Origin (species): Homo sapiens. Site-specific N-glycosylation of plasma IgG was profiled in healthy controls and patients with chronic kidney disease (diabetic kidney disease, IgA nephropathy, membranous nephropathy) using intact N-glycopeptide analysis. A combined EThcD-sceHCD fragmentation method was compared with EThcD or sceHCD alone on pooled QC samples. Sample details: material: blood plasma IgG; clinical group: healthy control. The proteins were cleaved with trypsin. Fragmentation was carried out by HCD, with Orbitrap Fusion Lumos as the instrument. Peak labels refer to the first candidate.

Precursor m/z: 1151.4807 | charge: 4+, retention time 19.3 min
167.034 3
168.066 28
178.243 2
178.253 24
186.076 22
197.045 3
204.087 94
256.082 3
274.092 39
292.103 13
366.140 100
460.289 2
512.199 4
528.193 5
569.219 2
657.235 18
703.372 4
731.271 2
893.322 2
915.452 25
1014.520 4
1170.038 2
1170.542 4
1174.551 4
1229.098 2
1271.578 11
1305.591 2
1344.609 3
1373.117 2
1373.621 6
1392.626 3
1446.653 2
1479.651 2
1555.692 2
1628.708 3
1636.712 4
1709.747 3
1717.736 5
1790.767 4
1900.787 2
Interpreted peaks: {"y4": 460.29, "y6": 703.37, "y8": 915.45, "y9": 1014.52, "y10": 1174.55, "y11": 1305.59, "y12": 1392.63, "y13": 1479.65, "b15": 1636.71, "HexNAc-2H2O": 168.07, "HexNAc-H2O": 186.08, "HexNAc": 204.09, "NeuAc-H2O": 274.09, "NeuAc": 292.10, "HexHexNAc": 366.14, "HexHexNAcFuc": 512.20, "Hex2HexNAc": 528.19, "HexHexNAcNeuAc": 657.24, "Y0^2": 1170.04, "Y1^2": 1271.58, "Y1+Fuc^2": 1344.61, "Y2^2": 1373.12, "Y0^2 13C": 1170.54, "Y2^2 13C": 1373.62}
Sequence: GLTFQQN(HexNAc5Hex5Fuc1NeuAc1)ASSMC(cam)VPDQDTAIR isolated at M+1 (good, 90%)
Modified residues: an N-glycan of composition HexNAc5Hex5Fuc1NeuAc1 on N7 and carbamidomethylation on C12; Bond coverage: 8 of 20; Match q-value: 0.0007; Observed mass: 4601.894 Da (M+1 peak)